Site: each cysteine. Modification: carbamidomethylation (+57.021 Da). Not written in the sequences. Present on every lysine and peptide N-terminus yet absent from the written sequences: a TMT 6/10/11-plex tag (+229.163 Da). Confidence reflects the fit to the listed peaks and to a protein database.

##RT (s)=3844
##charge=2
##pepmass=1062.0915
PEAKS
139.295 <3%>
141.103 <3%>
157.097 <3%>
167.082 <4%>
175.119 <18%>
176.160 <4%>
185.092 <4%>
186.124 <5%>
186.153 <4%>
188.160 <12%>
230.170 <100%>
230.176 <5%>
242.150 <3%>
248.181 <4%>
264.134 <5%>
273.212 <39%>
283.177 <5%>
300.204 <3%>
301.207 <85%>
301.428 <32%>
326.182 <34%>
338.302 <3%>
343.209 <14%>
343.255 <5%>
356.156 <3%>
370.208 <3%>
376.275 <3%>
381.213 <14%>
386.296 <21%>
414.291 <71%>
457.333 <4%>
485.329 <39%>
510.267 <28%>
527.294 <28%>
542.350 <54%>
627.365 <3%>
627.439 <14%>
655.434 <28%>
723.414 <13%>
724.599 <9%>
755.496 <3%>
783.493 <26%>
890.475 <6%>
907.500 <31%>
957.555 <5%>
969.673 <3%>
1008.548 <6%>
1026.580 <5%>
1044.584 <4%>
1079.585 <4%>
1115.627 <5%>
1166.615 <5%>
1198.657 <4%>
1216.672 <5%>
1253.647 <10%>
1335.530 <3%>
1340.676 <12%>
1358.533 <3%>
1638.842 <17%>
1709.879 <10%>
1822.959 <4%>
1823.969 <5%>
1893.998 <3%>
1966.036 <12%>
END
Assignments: 175.119 -> y1, 343.209 -> y3, 527.294 -> y5, 723.414 -> y7, 907.500 -> y9, 1008.548 -> y10, 1079.585 -> y11, 1166.615 -> y12, 1253.647 -> y13, 1340.676 -> y14, 1638.842 -> y17, 1709.879 -> y18, 1822.959 -> y19, 301.207 -> b1, 414.291 -> b2, 485.329 -> b3, 542.350 -> b4, 655.434 -> b5, 783.493 -> b6, 957.555 -> b8, 1044.584 -> b9, 1115.627 -> b10, 1216.672 -> b11, 326.182 -> y3-NH3, 510.267 -> y5-NH3, 890.475 -> y9-NH3, 1026.580 -> b9-H2O, 1198.657 -> b11-H2O, 273.212 -> a1, 386.296 -> a2, 457.333 -> a3, 627.439 -> a5, 755.496 -> a6, 157.097 -> int PS-CO, 167.082 -> int PS-H2O, 185.092 -> int PS, 242.150 -> int LQ, 370.208 -> int AGLQ, 381.213 -> int PSPV, 230.170 -> cleaved tag, 1823.969 -> y19 13C
Candidate: ALAGLQSSSATPSPVPSPAR
Probability: 99%
PTMs: only the fixed ones
Calculated monoisotopic mass: 2122.1585 Da
Mass error: +4.7 ppm
Matched intensity: 85%
Cleavages seen: 15 of 19
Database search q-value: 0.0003
From protein: Caskin-1 (Caskin1, Q6P9K8)
Protein's organism: Mus musculus
Neutral mass: 2122.168 Da

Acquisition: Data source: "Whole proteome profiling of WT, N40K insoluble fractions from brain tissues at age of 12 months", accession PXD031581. Sample from Mus musculus. Experimental condition: run type: fraction series; material: hippocampus; time: 12 months of age; extract: RIPA-insoluble fraction (8 M urea, 2% SDS); tmt mix: wild type and N40K transgenic; fraction: 15. Peptides were generated by digestion with trypsin. The mass spectrometer used was Q Exactive HF, with HCD as the fragmentation method.